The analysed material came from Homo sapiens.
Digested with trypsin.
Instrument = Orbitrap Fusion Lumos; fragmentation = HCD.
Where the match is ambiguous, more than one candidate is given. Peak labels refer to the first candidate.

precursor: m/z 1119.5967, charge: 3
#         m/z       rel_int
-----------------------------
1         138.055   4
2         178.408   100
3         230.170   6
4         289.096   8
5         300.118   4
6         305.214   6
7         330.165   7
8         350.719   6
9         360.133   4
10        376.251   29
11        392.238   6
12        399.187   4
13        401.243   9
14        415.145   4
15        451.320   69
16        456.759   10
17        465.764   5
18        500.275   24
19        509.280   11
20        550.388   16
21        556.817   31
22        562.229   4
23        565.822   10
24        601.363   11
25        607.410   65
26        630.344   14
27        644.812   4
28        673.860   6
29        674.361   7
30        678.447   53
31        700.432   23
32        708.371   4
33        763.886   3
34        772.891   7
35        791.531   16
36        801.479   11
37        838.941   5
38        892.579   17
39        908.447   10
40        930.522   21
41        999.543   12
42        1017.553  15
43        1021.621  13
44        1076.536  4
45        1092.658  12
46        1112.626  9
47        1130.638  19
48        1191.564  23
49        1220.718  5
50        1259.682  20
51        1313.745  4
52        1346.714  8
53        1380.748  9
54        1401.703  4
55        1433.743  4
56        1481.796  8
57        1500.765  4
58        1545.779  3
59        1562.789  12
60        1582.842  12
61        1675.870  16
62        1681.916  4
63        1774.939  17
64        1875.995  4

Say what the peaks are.
ion	m/z
y1	451.320
y2	550.388
y3	607.410
y4	678.447
y5	791.531
y6	892.579
y7	1021.621
y8	1092.658
y9	1220.718
y10	1380.748
y11	1481.796
y12	1582.842
y13	1681.916
b1	376.251
b3	601.363
b4	700.432
b5	801.479
b6	930.522
b7	1017.553
b8	1130.638
b9	1259.682
b10	1346.714
b11	1433.743
b12	1562.789
b13	1675.870
b14	1774.939
b15	1875.995
b7-18	999.543
b8-18	1112.626
int C[Carbamidomethyl]Q	289.096
int VTE	330.165
int C[Carbamidomethyl]QA	360.133
cleaved tag	305.214

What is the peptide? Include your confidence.
* [TMTpro]-APQVTESIESSELVTTC[Carbamidomethyl]QAETLAGVK[TMTpro] (0.99)

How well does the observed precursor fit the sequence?
Error +0.1 ppm vs. calculated m/z 1119.5965.

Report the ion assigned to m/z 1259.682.
The peak at m/z 1259.682 comes from b9, that is, the first 9 residues (APQVTESIE), charge 1+.